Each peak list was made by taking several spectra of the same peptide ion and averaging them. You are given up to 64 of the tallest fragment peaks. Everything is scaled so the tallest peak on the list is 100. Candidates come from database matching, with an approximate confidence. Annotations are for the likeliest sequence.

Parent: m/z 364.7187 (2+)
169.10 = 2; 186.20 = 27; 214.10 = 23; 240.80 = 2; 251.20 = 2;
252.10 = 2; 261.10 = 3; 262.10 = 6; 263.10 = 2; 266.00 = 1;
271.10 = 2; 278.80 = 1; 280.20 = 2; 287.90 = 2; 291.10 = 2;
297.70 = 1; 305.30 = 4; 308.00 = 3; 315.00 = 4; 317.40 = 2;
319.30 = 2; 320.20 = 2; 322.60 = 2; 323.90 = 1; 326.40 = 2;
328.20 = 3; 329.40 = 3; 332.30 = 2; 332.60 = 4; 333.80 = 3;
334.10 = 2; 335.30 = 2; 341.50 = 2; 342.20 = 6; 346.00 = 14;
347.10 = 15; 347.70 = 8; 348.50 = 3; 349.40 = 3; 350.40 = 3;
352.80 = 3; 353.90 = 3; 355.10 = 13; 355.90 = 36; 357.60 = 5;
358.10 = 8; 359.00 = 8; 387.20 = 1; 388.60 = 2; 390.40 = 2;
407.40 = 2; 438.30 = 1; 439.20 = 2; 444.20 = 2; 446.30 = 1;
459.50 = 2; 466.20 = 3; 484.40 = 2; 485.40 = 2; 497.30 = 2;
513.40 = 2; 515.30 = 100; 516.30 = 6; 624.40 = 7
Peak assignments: 515.30 y5+ | 214.10 b2+ | 355.10 b4-NH3+ | 186.20 a2+ | 355.90 precursor-H2O++ | 516.30 y5+ 13C
Assignment: NVGTLPK
Estimated confidence: high, 85%
Alternative assignments: none of these (very low, 15%)
Formula: C32H57N9O10 | Theoretical neutral mass: 727.4228 Da | Protein: Iron sulfur cluster assembly protein 1, mitochondrial (isu1, Q9UTC6) | Residues: 67-73 | Taxon: Schizosaccharomyces pombe | Stretches of unproven order: N1-V2, G3-K7

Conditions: Derived from Schizosaccharomyces pombe. Precursors were fragmented using CID. Low-resolution MS/MS; allow 0.5 m/z on fragment masses.